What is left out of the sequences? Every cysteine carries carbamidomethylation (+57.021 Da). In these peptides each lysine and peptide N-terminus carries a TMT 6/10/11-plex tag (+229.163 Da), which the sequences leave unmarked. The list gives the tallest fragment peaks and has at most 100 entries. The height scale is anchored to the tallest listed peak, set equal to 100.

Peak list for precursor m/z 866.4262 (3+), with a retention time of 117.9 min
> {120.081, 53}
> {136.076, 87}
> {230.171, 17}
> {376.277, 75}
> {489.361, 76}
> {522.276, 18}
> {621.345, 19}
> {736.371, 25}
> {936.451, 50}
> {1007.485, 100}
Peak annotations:
376.277  y1
489.361  y2
522.276  b2
621.345  b3
736.371  b4
936.451  b6
1007.485  b7
120.081  imm(F)
136.076  imm(Y)
230.171  intact tag
Possible sequences:
  EYVDEAAYEFAETETMLK 0.90
Modifications: only the fixed ones
Calculated monoisotopic mass: 2596.2660 Da
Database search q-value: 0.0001

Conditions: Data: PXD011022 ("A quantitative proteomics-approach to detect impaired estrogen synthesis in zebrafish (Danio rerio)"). The sample derives from Danio rerio. Sample conditions: material: liver; time: 21 days exposure. For digestion, trypsin was used. Spectrometer: Q Exactive.